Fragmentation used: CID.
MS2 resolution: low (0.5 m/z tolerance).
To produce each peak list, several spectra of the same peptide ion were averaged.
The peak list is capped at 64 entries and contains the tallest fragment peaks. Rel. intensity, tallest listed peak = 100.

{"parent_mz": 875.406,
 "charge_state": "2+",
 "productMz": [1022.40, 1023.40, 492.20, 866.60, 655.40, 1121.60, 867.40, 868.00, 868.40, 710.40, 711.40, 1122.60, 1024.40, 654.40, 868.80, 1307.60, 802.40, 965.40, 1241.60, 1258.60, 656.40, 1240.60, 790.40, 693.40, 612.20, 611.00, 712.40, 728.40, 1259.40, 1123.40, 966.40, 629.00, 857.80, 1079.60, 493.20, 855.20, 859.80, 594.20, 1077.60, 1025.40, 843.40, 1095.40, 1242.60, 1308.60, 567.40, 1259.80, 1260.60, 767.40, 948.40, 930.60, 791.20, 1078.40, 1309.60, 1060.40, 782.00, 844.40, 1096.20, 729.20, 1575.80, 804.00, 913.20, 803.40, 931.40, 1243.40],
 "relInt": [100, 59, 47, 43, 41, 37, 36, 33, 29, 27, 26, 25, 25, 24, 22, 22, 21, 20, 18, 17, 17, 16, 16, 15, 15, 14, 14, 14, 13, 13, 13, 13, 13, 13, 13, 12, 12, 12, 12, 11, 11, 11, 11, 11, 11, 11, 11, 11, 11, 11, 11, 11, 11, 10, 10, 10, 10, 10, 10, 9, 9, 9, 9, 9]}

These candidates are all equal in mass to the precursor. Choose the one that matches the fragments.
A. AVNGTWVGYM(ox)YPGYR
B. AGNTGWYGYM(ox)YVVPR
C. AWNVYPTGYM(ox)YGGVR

A, peptide AVNGTWVGYM(ox)YPGYR.

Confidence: very strong, 99%
Peak assignments: {"y4": 492.20, "y4 isotope": 493.20, "y10²⁺": 654.40, "y5": 655.40, "y5 isotope": 656.40, "b7-H2O": 710.40, "b7": 728.40, "b8-H2O": 767.40, "y13²⁺": 790.40, "y6": 802.40, "y6 isotope": 803.40, "precursor-H2O²⁺": 866.60, "b9 or y7-NH3": 948.40, "y7": 965.40, "y7 isotope": 966.40, "y8": 1022.40, "y8 isotope": 1023.40, "b10-H2O": 1077.60, "b10": 1095.40, "y9": 1121.60, "y9 isotope": 1122.60, "b11-H2O": 1240.60, "b11-NH3": 1241.60, "b11-NH3 isotope": 1242.60, "b11": 1258.60, "b11 isotope": 1259.40, "y10": 1307.60, "y10 isotope": 1308.60, "b14": 1575.80}